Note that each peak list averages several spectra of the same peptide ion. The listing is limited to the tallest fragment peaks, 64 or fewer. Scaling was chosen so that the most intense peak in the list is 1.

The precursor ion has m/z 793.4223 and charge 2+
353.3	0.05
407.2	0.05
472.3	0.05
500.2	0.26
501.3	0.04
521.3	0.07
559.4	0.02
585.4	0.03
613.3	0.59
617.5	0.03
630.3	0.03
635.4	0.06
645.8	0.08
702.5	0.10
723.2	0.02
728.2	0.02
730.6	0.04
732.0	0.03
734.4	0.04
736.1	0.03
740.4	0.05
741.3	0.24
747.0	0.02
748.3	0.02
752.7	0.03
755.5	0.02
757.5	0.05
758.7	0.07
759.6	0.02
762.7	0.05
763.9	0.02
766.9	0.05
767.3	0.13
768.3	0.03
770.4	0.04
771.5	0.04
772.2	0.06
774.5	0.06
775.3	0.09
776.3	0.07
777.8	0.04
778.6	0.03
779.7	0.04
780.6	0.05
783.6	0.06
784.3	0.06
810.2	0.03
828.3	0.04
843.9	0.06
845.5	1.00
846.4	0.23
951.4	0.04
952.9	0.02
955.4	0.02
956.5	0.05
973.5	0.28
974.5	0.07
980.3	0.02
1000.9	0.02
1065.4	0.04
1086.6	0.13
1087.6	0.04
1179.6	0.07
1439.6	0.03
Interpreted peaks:
407.2,y3
521.3,y4
635.4,y5
748.3,y6
845.5,y7
973.5,y8
1086.6,y9
645.8,y11++
702.5,y12++
353.3,b4
500.2,b5
613.3,b6
741.3,b7
1179.6,b11
956.5,y8-NH3
472.3,a5
585.4,a6
501.3,b5 13C
846.4,y7 13C
974.5,y8 13C
1087.6,y9 13C
Putative IDs:
1. Q[Gln->pyro-Glu]ALGFLQPINNPYK: secure, 99%
Chemical formula: C75H112N18O20; Protein: Zinc-type alcohol dehydrogenase-like protein PB24D3.08c (SPAPB24D3.08c, Q9C0Y6); Protein positions: 118-131; Taxon: Schizosaccharomyces pombe; Residues the ladder does not order: Q1-A2, P12-K14

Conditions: The biological source of the sample is Schizosaccharomyces pombe. Fragmentation mode: CID. Fragment m/z values are accurate only to about 0.5.